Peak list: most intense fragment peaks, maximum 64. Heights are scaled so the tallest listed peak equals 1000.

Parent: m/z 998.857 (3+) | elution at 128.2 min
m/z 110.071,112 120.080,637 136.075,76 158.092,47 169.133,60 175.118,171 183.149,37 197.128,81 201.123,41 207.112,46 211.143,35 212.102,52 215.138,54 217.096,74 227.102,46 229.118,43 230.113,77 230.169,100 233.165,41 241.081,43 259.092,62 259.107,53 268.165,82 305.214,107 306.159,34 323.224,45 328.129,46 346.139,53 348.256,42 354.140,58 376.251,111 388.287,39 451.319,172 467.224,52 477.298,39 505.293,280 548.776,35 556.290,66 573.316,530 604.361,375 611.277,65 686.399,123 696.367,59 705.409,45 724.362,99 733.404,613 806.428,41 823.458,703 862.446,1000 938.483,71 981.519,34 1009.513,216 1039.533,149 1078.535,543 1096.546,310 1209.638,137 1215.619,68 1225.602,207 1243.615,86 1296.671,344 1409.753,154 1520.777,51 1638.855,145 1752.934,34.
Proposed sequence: (+304.21)-AEVEEFSFITQLSGLTDHLPVAMR
P(correct): 0.99
Other contenders: none in contention
Modifications: a TMTpro tag on the N-terminus | Formula: C128[13C]7H213N31[15N]2O41S | Share of listed intensity explained: 89% | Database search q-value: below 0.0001 | Protein match: Sphingomyelin phosphodiesterase 3 (Smpd3, Q9JJY3) | Position in protein: 622-645 | Protein's organism: Mus musculus
Marked peaks: imm. H (110.07), imm. F (120.08), y1-NH3+ (158.09), int PV-CO (169.13), y1+ (175.12), int LP-CO (183.15), int PV (197.13), int LS (201.12), int LP (211.14), int TQ-H2O (212.10), int IT (215.14), int EV (229.12), int TQ (230.11), int EE-H2O (241.08), int EE (259.09), int PVA (268.17), tag ion (305.21), y2+ (306.16), a1+ (348.26), int TDH (354.14), b1+ (376.25), int LTDH (467.22), a2+ (477.30), b2+ (505.29), y5-NH3+ (556.29), y5+ (573.32), b3+ (604.36), y6+ (686.40), a4+ (705.41), b4+ (733.40), y7-NH3+ (806.43), y7+ (823.46), b5+ (862.45), y8+ (938.48), a6+ (981.52), b6+ (1009.51), y9+ (1039.53), b7-H2O+ (1078.54), b7+ (1096.55), y11+ (1209.64), a8+ (1215.62), b8-H2O+ (1225.60), b8+ (1243.62), y12+ (1296.67), y13+ (1409.75), y14-NH3+ (1520.78), y15+ (1638.86)

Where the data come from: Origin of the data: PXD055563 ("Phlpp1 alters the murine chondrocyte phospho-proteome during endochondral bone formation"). Taxonomy: Mus musculus. The sample: material: chondrocytes; extract: total protein (unenriched); fraction: 09. Cleavage enzyme: trypsin. Spectra were acquired on Orbitrap Fusion Lumos.